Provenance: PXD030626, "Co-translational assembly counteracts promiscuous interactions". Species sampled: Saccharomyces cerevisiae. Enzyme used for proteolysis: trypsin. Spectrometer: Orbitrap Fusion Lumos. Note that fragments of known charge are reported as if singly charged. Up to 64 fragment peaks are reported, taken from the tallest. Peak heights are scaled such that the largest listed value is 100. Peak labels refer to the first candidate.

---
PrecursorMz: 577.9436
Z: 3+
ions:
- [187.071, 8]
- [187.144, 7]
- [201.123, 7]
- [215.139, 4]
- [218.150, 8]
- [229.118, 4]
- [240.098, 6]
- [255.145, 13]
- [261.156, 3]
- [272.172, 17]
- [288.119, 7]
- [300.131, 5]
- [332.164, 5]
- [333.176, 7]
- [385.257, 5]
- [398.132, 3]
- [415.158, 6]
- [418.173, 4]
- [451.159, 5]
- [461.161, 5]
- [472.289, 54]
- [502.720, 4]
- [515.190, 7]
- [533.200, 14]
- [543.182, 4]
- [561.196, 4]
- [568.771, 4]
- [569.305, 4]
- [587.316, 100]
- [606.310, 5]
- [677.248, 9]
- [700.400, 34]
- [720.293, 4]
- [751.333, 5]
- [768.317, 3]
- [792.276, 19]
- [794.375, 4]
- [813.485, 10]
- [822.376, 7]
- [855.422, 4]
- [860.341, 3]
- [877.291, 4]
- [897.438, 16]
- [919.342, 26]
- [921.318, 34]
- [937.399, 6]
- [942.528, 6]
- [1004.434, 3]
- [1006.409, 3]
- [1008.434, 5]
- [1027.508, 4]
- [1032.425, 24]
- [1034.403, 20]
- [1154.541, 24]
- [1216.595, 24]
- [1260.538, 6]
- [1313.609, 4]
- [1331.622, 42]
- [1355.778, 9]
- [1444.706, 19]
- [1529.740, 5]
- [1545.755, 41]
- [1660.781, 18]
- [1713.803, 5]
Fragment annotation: 272.172 = y2 +PR, 385.257 = y3 +I, 472.289 = y4 +S, 587.316 = y5 +D, 700.400 = y6 +I, 813.485 = y7 +L, 942.528 = y8 +E, 1331.622 = y11 +D[+21.9819]HD, 1444.706 = y12 +I, 1545.755 = y13 +T, 1660.781 = y14 +D, 187.071 = b2 +AD, 288.119 = b3 +T, 919.342 = b8, 1032.425 = b9 +L, 1260.538 = b11 +ID, 255.145 = y2-NH3, 569.305 = y5-H2O, 1313.609 = y11-H2O, 822.376 = y14-NH3++, 1004.434 = a9, 187.144 = int TI-CO, 201.123 = int SI, 215.139 = int TI, 229.118 = int ID
Proposed peptide: ADTIDHDELIDSIPR + a sodium ion in place of a proton (+21.982 Da) (site open)
Est. probability: 0.90
Could also be: nothing close
Protein's organism: Saccharomyces cerevisiae | Neutral mass: 1730.809 Da